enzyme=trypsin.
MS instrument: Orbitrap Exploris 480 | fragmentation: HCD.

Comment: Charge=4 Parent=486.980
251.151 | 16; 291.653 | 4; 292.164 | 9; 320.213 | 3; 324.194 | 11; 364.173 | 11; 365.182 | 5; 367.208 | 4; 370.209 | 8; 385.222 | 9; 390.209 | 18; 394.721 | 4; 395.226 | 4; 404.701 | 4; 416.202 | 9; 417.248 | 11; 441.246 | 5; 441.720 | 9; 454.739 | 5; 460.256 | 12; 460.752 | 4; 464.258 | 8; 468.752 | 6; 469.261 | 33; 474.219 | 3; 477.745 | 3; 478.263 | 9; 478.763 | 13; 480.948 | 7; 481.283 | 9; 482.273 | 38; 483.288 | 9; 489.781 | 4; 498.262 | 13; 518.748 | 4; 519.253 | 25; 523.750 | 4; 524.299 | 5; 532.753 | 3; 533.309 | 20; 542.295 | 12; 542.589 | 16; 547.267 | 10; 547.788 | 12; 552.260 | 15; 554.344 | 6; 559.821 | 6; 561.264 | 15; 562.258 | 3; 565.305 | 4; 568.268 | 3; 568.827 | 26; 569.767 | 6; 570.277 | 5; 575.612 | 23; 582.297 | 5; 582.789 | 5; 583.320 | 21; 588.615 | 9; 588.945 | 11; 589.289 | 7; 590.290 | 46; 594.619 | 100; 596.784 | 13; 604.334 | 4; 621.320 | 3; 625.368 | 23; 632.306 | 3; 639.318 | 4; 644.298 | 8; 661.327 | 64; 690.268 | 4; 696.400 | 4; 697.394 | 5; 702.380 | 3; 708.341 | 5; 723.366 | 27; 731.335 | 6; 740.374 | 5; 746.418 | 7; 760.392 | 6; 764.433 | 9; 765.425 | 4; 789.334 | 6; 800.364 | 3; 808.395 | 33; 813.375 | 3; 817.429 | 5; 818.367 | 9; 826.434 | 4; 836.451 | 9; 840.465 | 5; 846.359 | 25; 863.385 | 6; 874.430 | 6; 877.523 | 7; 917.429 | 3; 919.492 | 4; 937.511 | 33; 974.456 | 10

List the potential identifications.
YGVSREDSDKFAAESQR [0.99]

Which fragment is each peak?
[(292.16, "a3"), (390.21, "y3"), (404.70, "y7²⁺"), (468.75, "y8²⁺"), (519.25, "y4"), (542.59, "y14³⁺"), (561.26, "y10-NH3²⁺"), (575.61, "y15³⁺"), (590.29, "y5"), (594.62, "y16³⁺"), (644.30, "y6-NH3"), (661.33, "y6"), (808.40, "y7"), (813.38, "y14²⁺")]